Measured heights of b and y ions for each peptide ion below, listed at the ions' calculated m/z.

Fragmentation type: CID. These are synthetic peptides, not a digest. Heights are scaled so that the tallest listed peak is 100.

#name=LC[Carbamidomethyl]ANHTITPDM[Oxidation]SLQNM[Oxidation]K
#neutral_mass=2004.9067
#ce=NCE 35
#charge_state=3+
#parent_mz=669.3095
204.599 : 1 "y3++"
268.628 : 1 "y4++"
274.122 : 2 "b2"
294.148 : 1 "y2"
298.634 : 1 "b5++"
325.171 : 1 "y5++"
345.159 : 1 "b3"
368.687 : 1 "y6++"
405.700 : 1 "b7++"
408.191 : 5 "y3"
442.204 : 4 "y7++"
456.224 : 3 "b8++"
459.202 : 1 "b4"
499.718 : 1 "y8++"
504.750 : 1 "b9++"
536.250 : 8 "y4"
548.244 : 100 "y9++"
562.264 : 4 "b10++"
596.261 : 1 "b5"
598.768 : 16 "y10++"
649.334 : 5 "y5"
655.310 : 1 "y11++"
679.297 : 3 "b12++"
697.309 : 2 "b6"
705.834 : 1 "y12++"
735.839 : 3 "b13++"
736.366 : 12 "y6"
774.363 : 1 "y13++"
799.869 : 8 "b14++"
810.393 : 13 "b7"
883.401 : 4 "y7"
911.440 : 42 "b8"
998.428 : 2 "y8"
1008.493 : 1 "b9"
1095.481 : 9 "y9"
1123.520 : 2 "b10"
1196.529 : 2 "y10"
1270.555 : 1 "b11"
1309.613 : 1 "y11"
1357.588 : 1 "b12"
1470.672 : 1 "b13"

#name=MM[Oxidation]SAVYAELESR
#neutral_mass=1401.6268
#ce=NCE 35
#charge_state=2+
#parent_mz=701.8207
262.151 : 10 "y2"
279.083 : 14 "b2"
366.115 : 5 "b3"
391.194 : 10 "y3"
434.214 : 1 "y7++"
437.152 : 12 "b4"
483.748 : 1 "y8++"
504.278 : 19 "y4"
519.267 : 2 "y9++"
536.221 : 22 "b5"
562.783 : 1 "y10++"
633.320 : 17 "y5"
636.300 : 8 "y11++"
704.357 : 1 "y6"
770.321 : 6 "b7"
867.421 : 100 "y7"
899.364 : 6 "b8"
966.489 : 46 "y8"
1012.448 : 7 "b9"
1037.526 : 15 "y9"
1124.558 : 65 "y10"
1141.490 : 7 "b10"
1228.522 : 2 "b11"
1271.594 : 2 "y11"

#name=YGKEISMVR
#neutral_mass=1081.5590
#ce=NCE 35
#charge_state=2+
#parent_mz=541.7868
175.119 : 6 "y1"
221.092 : 1 "b2"
274.187 : 3 "y2"
296.160 : 1 "b5++"
303.176 : 1 "y5++"
349.187 : 14 "b3"
405.197 : 9 "b7++"
405.228 : 9 "y3"
431.744 : 62 "y7++"
454.731 : 1 "b8++"
460.255 : 54 "y8++"
478.230 : 42 "b4"
492.260 : 58 "y4"
591.314 : 21 "b5"
605.344 : 78 "y5"
678.346 : 4 "b6"
734.387 : 100 "y6"
809.386 : 3 "b7"
862.482 : 5 "y7"
908.455 : 8 "b8"
919.503 : 5 "y8"

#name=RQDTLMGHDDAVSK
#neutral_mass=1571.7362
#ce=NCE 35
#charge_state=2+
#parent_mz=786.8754
234.145 : 4 "y2"
285.167 : 2 "b2"
333.213 : 4 "y3"
386.185 : 1 "y7++"
400.194 : 17 "b3"
404.250 : 15 "y4"
414.696 : 1 "y8++"
470.227 : 5 "b8++"
480.216 : 1 "y9++"
501.242 : 3 "b4"
519.277 : 19 "y5"
527.740 : 8 "b9++"
536.758 : 2 "y10++"
585.254 : 48 "b10++"
587.282 : 1 "y11++"
614.326 : 7 "b5"
620.772 : 100 "b11++"
634.304 : 8 "y6"
644.796 : 1 "y12++"
670.307 : 27 "b12++"
708.825 : 2 "y13++"
713.823 : 29 "b13++"
745.366 : 22 "b6"
771.363 : 5 "y7"
802.388 : 7 "b7"
828.385 : 11 "y8"
939.447 : 11 "b8"
959.425 : 7 "y9"
1054.474 : 33 "b9"
1072.509 : 3 "y10"
1169.500 : 30 "b10"
1173.557 : 19 "y11"
1240.537 : 8 "b11"
1288.584 : 2 "y12"
1339.606 : 21 "b12"
1416.642 : 1 "y13"
1426.638 : 2 "b13"

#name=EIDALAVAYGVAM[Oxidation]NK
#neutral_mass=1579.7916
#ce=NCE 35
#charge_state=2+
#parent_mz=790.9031
243.134 : 2 "b2"
261.156 : 7 "y2"
358.161 : 2 "b3"
408.191 : 41 "y3"
429.198 : 11 "b4"
479.228 : 49 "y4"
520.266 : 1 "y10++"
542.282 : 13 "b5"
578.297 : 23 "y5"
613.319 : 24 "b6"
635.318 : 94 "y6"
712.388 : 57 "b7"
726.382 : 1 "y14++"
783.425 : 5 "b8"
798.381 : 24 "y7"
869.419 : 100 "y8"
946.488 : 53 "b9"
968.487 : 49 "y9"
1003.509 : 22 "b10"
1039.524 : 52 "y10"
1102.578 : 41 "b11"
1152.608 : 8 "y11"
1173.615 : 42 "b12"
1223.645 : 3 "y12"
1320.650 : 14 "b13"
1338.672 : 2 "y13"
1434.693 : 3 "b14"

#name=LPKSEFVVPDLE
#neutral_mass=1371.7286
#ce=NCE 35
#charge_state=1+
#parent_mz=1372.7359
426.271 : 1 "b4"
473.224 : 2 "y4"
555.314 : 1 "b5"
572.293 : 1 "y5"
671.361 : 1 "y6"
702.382 : 4 "b6"
801.451 : 16 "b7"
818.429 : 1 "y7"
900.519 : 100 "b8"
947.472 : 1 "y8"
997.572 : 2 "b9"
1034.504 : 1 "y9"
1112.599 : 14 "b10"
1162.599 : 12 "y10"
1225.683 : 23 "b11"
1259.652 : 1 "y11"

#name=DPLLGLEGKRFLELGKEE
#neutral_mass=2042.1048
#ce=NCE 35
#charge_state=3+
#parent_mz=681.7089
203.103 : 1 "y3++"
213.087 : 1 "b2"
231.613 : 1 "y4++"
277.103 : 3 "y2"
288.155 : 1 "y5++"
326.171 : 18 "b3"
405.198 : 5 "y3"
409.219 : 1 "y7++"
439.255 : 10 "b4"
462.219 : 5 "y4"
462.263 : 5 "b9++"
496.277 : 6 "b5"
540.314 : 3 "b10++"
560.803 : 7 "y9++"
575.304 : 7 "y5"
624.851 : 11 "y10++"
653.362 : 46 "y11++"
670.390 : 12 "b12++"
704.346 : 5 "y6"
717.883 : 7 "y12++"
738.403 : 6 "b7"
774.425 : 12 "y13++"
791.454 : 3 "b14++"
795.425 : 5 "b8"
802.936 : 100 "y14++"
817.430 : 5 "y7"
859.478 : 68 "y15++"
884.012 : 25 "b16++"
916.020 : 12 "y16++"
923.520 : 2 "b9"
948.533 : 11 "b17++"
964.499 : 6 "y8"
964.546 : 6 "y17++"
1079.621 : 1 "b10"
1120.600 : 1 "y9"
1226.689 : 1 "b11"
1248.695 : 1 "y10"
1305.716 : 1 "y11"

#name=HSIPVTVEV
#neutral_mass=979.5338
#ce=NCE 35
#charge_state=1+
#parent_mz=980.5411
338.182 : 6 "b3"
346.197 : 1 "y3"
435.235 : 1 "b4"
447.245 : 3 "y4"
534.303 : 15 "b5"
546.313 : 1 "y5"
635.351 : 5 "b6"
643.366 : 100 "y6"
734.420 : 35 "b7"
756.450 : 20 "y7"
843.482 : 1 "y8"
863.462 : 39 "b8"

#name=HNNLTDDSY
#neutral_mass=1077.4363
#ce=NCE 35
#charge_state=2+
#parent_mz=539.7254
182.081 : 33 "y1"
240.122 : 1 "b4++"
252.109 : 1 "b2"
269.113 : 19 "y2"
290.646 : 1 "b5++"
348.159 : 1 "b6++"
366.152 : 8 "b3"
384.140 : 8 "y3"
405.672 : 2 "b7++"
449.188 : 31 "b8++"
479.236 : 40 "b4"
499.167 : 20 "y4"
580.284 : 38 "b5"
600.215 : 25 "y5"
695.311 : 20 "b6"
713.299 : 2 "y6"
810.338 : 31 "b7"
827.342 : 1 "y7"
897.370 : 100 "b8"
941.385 : 1 "y8"